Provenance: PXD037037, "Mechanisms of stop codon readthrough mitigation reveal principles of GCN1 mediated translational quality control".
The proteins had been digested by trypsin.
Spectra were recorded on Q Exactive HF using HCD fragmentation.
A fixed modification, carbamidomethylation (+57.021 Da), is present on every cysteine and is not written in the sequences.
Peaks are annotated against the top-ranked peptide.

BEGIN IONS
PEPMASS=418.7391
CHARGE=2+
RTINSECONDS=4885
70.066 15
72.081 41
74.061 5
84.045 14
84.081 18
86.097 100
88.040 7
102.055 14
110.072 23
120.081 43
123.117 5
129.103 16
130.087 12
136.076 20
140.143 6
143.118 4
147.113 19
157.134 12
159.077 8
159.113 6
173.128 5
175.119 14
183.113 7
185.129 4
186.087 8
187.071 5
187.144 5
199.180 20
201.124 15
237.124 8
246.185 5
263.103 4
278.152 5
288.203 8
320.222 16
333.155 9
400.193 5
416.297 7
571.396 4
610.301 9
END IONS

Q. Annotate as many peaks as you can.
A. 147.113 (y(1)) | 278.152 (y(2)) | 610.301 (y(5)) | 129.103 (y(1)-H2O) | 130.087 (y(1)-NH3) | 199.180 (a(2)) | 333.155 (internal-ANF) | 84.081 (K-NH3 immonium) | 86.097 (L/I immonium) | 120.081 (F immonium)

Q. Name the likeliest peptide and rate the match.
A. IIANFMK [very likely]

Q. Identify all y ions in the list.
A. y1, y2 and y5.

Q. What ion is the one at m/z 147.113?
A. The peak at m/z 147.113 is assigned to y(1), which represents the last residue (K), charge 1+.

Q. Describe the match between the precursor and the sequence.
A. The expected m/z is 418.7386, making the error +1.3 ppm.

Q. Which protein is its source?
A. EGF-like domain-containing protein (kola-5, Q9XUF9, Caenorhabditis elegans), residues 785 to 791.